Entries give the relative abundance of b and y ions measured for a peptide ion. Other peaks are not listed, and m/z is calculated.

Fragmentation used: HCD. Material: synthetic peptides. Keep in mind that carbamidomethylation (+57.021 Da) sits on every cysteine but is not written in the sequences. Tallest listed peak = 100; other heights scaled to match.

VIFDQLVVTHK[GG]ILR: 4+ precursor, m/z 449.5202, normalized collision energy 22
175.119	2	y1
213.160	22	b2
288.203	1	y2
327.538	2	y7^3
360.228	2	b3
360.561	6	y8^3
390.746	10	y5^2
398.256	2	y9^3
401.287	2	y3
440.942	1	y10^3
441.269	23	y6^2
475.255	4	b4
479.284	1	y11^3
490.804	100	y7^2
528.307	41	y12^3
540.338	99	y8^2
566.002	8	y13^3
596.880	24	y9^2
603.314	33	b5
643.425	4	y4
660.909	12	y10^2
716.398	17	b6
718.423	17	y11^2
780.484	2	y5
791.957	2	y12^2
881.532	3	y6

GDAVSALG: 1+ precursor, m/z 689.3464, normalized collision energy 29
189.123	21	y2
244.093	36	b3
343.161	32	b4
347.193	27	y4
430.193	26	b5
446.261	5	y5
501.230	100	b6
614.314	97	b7

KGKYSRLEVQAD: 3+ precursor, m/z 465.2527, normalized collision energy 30
134.045	66	y1
186.124	4	b2
205.082	35	y2
314.219	3	b3
360.711	1	b6^2
417.253	2	b7^2
481.775	30	b8^2
531.309	62	b9^2
564.314	2	b5
595.338	100	b10^2
630.857	30	b11^2
962.542	3	b8

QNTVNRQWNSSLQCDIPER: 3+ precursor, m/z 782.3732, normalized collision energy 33
175.119	30	y1
243.109	16	b2
344.156	4	b3
401.214	100	y3
459.211	9	y7^2
514.298	91	y4
629.325	28	y5
658.311	4	b11^2
713.369	5	b6
789.356	77	y6
841.427	10	b7
894.926	8	y14^2
917.415	69	y7
951.947	23	y15^2
1001.482	17	y16^2
1021.479	4	b17^2
1027.507	5	b8
1030.499	34	y8
1052.005	42	y17^2
1109.027	13	y18^2
1117.531	25	y9
1141.550	4	b9
1204.563	23	y10
1318.606	10	y11

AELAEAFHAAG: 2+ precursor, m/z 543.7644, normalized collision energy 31
147.076	2	y2
201.087	100	b2
218.114	2	y3
314.171	36	b3
355.172	24	y4
385.208	8	b4
387.182	2	y8^2
435.211	1	b8^2
443.725	6	y9^2
502.241	12	y5
514.251	2	b5
573.278	21	y6
702.321	36	y7
773.358	50	y8
869.415	2	b8
886.442	32	y9
940.452	1	b9